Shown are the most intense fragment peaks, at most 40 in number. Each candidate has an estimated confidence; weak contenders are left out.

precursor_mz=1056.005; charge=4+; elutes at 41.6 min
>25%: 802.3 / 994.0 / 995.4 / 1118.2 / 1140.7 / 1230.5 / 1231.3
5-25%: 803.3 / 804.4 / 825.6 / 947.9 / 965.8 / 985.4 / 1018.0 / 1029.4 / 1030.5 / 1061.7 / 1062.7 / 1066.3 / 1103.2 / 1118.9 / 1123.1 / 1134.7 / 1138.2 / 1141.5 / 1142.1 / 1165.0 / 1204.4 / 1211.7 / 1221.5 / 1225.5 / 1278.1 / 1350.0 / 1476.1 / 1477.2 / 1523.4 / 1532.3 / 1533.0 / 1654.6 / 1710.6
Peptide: SLSTEFESNADGQEATLLDLIGEEDERIENIGNVEDLR - 90%
Modifications: none; Formula: C176H282N48O72; Cleavages seen: 10 of 37; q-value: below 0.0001; Protein's organism: Eubacterium limosum; Residues the ladder does not order: S1-N9, D11-L18, D19-L20, E23-R27, N30-I31, G32-R38
Interpreted peaks: 802.3 = y7, 803.3 = y7 iso1, 965.8 = y16^2, 994.0 = y17^2, 995.4 = b9, 1029.4 = y9, 1061.7 = b20^2, 1066.3 = b10, 1118.2 = b21^2, 1165.0 = y20^2, 1221.5 = b12-NH3 or y21^2, 1476.1 = b27^2, 1523.4 = b28-H2O^2, 1532.3 = b28^2, 1710.6 = b31^2

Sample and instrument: organism=Eubacterium limosum. Experimental condition: strain: ATCC 8486; genome: CP019962.1; material: cells; treatment: gamma-butyrobetaine as growth substrate; dose: 50 mM; medium: defined anaerobic low salt medium. Cleavage enzyme: trypsin. The mass spectrometer used for acquisition was Orbitrap Fusion. Fragment m/z values are accurate only to about 0.5.